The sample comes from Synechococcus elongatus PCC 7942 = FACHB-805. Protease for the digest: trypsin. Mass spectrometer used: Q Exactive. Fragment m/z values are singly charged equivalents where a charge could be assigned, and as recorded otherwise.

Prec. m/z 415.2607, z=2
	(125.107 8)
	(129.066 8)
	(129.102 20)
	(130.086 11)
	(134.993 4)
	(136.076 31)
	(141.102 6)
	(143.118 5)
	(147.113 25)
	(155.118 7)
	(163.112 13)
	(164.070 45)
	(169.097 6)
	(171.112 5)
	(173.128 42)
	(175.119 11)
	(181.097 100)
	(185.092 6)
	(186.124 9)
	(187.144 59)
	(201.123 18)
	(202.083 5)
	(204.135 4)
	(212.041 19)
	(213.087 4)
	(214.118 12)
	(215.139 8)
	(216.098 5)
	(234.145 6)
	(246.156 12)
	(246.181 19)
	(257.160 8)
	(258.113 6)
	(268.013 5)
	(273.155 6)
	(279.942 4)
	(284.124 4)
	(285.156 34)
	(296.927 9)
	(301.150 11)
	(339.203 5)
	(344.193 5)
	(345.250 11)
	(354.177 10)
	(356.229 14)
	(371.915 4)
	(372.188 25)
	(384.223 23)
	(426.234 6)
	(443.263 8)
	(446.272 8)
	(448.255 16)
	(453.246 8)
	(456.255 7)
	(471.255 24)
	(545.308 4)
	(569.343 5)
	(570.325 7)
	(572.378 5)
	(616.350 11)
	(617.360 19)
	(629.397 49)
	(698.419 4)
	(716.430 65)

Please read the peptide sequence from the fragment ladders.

A neutral mass of 828.507 Da follows from the precursor at m/z 415.2607 with charge 2+.

y series from the C-terminal end, starting value H2O + H+ (19.018):
y1 147.113: +128.095 = K
y2 246.181: +99.068 = V
y3 345.250: +99.069 = V
y? 572.378: +227.128 = possibly A + R, or L/I + N, or Q + V
y? 629.397: +57.019 = G
y? 716.430: +87.033 = S
What is left from the last y ion to MH+: 113.08 = L/I

The steps fix LSG<227.128>VVK, where a mass stands for residues that they leave open. Each L may be isoleucine.

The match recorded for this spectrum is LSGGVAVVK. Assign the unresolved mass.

GVA weighs 227.127, for the gap of 227.128.
The peptide's calculated mass is 828.507 Da.

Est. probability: 0.99
Fragment matches: 129.102 is y1-H2O+, 130.086 is y1-NH3+, 147.113 is y1+, 173.128 is a2+, 201.123 is b2+, 202.083 is internal SGG, 214.118 is internal GGV, 246.181 is y2+, 285.156 is internal GGVA, 301.150 is internal SGGV, 345.250 is y3+, 572.378 is y6+, 629.397 is y7+, 698.419 is y8-H2O+, 716.430 is y8+